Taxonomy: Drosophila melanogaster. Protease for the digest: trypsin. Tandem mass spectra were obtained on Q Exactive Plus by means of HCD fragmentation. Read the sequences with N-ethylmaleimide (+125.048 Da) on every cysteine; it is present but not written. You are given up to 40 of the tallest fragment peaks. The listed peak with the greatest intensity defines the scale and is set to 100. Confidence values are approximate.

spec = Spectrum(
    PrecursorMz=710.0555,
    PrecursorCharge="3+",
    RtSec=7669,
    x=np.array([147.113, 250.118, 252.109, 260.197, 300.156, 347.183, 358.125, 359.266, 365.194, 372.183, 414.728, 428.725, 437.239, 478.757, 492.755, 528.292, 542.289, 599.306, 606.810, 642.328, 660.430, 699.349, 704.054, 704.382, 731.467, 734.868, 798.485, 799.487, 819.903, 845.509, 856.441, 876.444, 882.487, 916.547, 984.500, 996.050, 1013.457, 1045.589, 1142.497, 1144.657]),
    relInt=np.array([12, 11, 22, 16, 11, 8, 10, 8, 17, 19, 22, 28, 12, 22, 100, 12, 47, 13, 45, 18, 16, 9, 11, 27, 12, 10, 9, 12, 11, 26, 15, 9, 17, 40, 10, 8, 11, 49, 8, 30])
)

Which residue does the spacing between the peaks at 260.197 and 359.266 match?
A difference of 99.069 is observed; it matches valine (V), residue mass 99.068.

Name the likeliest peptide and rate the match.
HNIPHSGLQVEANATSLVLK
Conf.: confident

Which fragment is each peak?
147.113 y1 | 252.109 b2 | 260.197 y2 | 300.156 b5^2+ | 347.183 b3-H2O | 359.266 y3 | 365.194 b3 | 372.183 b7^2+ | 428.725 b8^2+ | 492.755 b9^2+ | 542.289 b10^2+ | 599.306 b5 | 606.810 b11^2+ | 642.328 b12^2+ | 660.430 y6 | 699.349 b13^2+ | 704.054 parent-H2O^3+ | 704.382 parent-NH3^3+ | 731.467 y7 | 734.868 b14^2+ | 819.903 b16-H2O^2+ | 845.509 y8 | 856.441 b8 | 876.444 b17-H2O^2+ | 882.487 y17^2+ | 916.547 y9 | 984.500 b9 | 996.050 y19^2+ | 1045.589 y10 | 1144.657 y11

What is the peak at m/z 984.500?
Ion b9 is the peak at m/z 984.500: the first 9 residues (HNIPHSGLQ), charge 1+.